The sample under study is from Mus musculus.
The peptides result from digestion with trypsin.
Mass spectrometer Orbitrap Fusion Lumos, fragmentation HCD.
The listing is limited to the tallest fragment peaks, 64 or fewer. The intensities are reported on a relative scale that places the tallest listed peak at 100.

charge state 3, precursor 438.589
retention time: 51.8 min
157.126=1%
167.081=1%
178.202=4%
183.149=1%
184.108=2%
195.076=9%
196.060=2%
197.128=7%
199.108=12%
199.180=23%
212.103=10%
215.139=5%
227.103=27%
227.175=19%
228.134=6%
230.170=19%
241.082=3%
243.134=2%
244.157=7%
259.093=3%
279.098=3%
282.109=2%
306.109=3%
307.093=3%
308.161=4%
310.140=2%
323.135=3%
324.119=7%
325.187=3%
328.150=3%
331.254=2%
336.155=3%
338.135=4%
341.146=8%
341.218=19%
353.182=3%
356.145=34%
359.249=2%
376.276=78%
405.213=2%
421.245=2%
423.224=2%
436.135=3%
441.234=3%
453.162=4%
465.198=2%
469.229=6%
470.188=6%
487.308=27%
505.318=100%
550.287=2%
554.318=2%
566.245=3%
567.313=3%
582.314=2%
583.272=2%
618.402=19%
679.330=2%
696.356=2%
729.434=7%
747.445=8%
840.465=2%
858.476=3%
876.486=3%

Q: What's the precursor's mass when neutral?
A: 1312.745 Da, obtained as 3 × (m/z − 1.00728).

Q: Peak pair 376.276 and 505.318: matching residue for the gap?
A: The gap is 129.042, which matches glutamate (E), residue mass 129.043.

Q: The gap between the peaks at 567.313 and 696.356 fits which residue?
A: The observed gap, 129.043, agrees with the residue mass of glutamate (E), 129.043.

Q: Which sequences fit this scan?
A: ILNPEEIEK[TMT6plex] (prob. 0.99)

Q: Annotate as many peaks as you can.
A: 376.276 (y1) | 505.318 (y2) | 618.402 (y3) | 747.445 (y4) | 876.486 (y5) | 325.187 (y6^3) | 227.175 (b2) | 341.218 (b3) | 567.313 (b5) | 696.356 (b6) | 359.249 (y1-NH3) | 487.308 (y2-H2O) | 244.157 (y2-H2O^2) | 729.434 (y4-H2O) | 858.476 (y5-H2O) | 421.245 (b4-NH3) | 550.287 (b5-NH3) | 679.330 (b6-NH3) | 199.180 (a2) | 184.108 (internal NP-CO) | 199.108 (internal PE-CO) | 212.103 (internal NP) | 215.139 (internal EI-CO) | 227.103 (internal PE) | 228.134 (internal LN) | 241.082 (internal EE-H2O) | 243.134 (internal EI) | 259.093 (internal EE) | 323.135 (internal NPE-H2O) | 338.135 (internal PEE-H2O) | 341.146 (internal NPE) | 356.145 (internal PEE) | 469.229 (internal PEEI) | 470.188 (internal NPEE) | 230.170 (cleaved tag)